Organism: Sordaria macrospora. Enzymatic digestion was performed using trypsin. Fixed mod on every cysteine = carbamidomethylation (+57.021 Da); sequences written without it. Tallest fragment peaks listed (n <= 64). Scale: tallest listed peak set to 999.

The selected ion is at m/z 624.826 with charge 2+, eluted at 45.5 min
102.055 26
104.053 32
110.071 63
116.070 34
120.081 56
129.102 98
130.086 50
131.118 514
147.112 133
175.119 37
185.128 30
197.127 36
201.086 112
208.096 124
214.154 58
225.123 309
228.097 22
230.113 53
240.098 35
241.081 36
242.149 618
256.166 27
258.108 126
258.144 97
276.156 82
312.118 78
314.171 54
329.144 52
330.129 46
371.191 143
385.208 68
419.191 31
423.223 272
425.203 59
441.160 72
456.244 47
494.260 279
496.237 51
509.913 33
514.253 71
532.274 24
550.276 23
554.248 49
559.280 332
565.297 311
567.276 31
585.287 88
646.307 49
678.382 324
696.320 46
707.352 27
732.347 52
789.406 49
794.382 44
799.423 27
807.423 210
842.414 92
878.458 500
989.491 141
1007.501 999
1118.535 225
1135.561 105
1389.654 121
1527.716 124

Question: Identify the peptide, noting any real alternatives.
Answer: IQEAELAAFEK, 99%

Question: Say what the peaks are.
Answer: y1 at 147.112; y2 at 276.156; y3 at 423.223; y4 at 494.260; y5 at 565.297; y6 at 678.382; y7 at 807.423; y8 at 878.458; y9 at 1007.501; y10 at 1135.561; b2 at 242.149; b3 at 371.191; y1-H2O at 129.102; y1-NH3 at 130.086; y2-H2O at 258.144; y7-H2O at 789.406; y9-H2O at 989.491; y10-NH3 at 1118.535; y10-H2O 2+ at 559.280; b2-NH3 at 225.123; b4-NH3 at 425.203; b5-NH3 at 554.248; a2 at 214.154; internal LA at 185.128; internal EA at 201.086; internal QE-CO at 230.113; internal QE-H2O at 240.098; internal LAA at 256.166; internal QE at 258.108; internal EAE-H2O at 312.118; internal AEL at 314.171; internal QEA at 329.144; internal EAE at 330.129; internal AELA at 385.208; internal AAFE at 419.191; immonium E at 102.055; immonium F at 120.081

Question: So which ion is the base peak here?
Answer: The signal at m/z 1007.501 corresponds to y9, namely the last 9 residues (EAELAAFEK), charge 1+.